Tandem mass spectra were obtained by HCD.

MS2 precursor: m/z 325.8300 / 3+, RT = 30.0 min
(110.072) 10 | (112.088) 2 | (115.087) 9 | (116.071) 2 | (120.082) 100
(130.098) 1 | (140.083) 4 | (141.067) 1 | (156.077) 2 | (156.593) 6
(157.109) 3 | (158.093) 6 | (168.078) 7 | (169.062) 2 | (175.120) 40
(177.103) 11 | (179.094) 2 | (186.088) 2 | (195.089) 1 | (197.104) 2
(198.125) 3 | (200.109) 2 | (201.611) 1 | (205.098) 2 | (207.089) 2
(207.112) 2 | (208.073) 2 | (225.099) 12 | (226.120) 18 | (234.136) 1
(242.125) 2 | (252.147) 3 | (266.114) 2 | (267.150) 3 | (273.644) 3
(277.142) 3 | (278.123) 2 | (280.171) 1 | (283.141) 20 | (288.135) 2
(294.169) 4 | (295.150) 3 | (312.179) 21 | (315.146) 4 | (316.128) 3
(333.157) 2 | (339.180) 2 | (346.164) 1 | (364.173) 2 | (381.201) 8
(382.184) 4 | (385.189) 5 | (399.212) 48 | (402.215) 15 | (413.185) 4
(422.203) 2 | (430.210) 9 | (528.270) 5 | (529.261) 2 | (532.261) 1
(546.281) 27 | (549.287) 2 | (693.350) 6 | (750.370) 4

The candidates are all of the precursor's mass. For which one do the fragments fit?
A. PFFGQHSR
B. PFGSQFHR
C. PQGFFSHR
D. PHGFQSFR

Answer: C
Match counts for b and y ions: 3 for A, 3 for B, 12 for C and 1 for D.

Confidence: probable
Identified fragments: 175.120 y1; 312.179 y2; 156.593 y2(2+); 399.212 y3; 200.109 y3(2+); 546.281 y4; 273.644 y4(2+); 693.350 y5; 750.370 y6; 226.120 b2; 283.141 b3; 430.210 b4; 157.109 y1-H2O; 158.093 y1-NH3; 294.169 y2-H2O; 295.150 y2-NH3; 381.201 y3-H2O; 382.184 y3-NH3; 528.270 y4-H2O; 266.114 b3-NH3; 413.185 b4-NH3; 198.125 a2; 402.215 a4; 177.103 internal GF-CO; 186.088 internal QG; 197.104 internal SH-CO; 205.098 internal GF; 207.089 internal SH-H2O; 225.099 internal SH; 333.157 internal QGF; 110.072 Imm-H; 112.088 Imm-R-NH3; 120.082 Imm-F